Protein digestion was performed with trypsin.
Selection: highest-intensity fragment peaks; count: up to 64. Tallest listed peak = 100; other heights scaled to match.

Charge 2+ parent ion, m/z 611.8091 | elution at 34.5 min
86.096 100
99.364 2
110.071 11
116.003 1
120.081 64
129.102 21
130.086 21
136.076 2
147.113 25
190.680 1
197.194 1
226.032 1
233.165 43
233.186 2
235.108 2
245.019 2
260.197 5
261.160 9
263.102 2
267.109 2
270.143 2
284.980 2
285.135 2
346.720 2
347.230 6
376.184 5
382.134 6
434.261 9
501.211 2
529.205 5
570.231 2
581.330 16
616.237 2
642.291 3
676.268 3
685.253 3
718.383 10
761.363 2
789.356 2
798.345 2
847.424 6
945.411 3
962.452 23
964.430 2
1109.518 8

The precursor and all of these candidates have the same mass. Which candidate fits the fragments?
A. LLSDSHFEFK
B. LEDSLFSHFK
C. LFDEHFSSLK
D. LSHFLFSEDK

C, which is LFDEHFSSLK. The b and y ion matches total 2 for A, 2 for B, 13 for C and 2 for D.

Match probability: 99%
Peak annotations: 86.096 = imm L/I, 120.081 = imm F, 233.165 = a2, 147.113 = y1, 962.452 = y8, 129.102 = y1-H2O, 130.086 = y1-NH3, 581.330 = y5, 110.071 = imm H, 718.383 = y6, 434.261 = y4, 261.160 = b2, 1109.518 = y9, 847.424 = y7, 347.230 = y3, 382.134 = int. DEH, 529.205 = int. FDEH, 376.184 = b3, 260.197 = y2, 945.411 = b8-H2O, 642.291 = b5, 263.102 = int. FD, 501.211 = int. EHFS, 267.109 = int. EH, 789.356 = b6, 285.135 = int. HF, 235.108 = int. FS, 761.363 = a6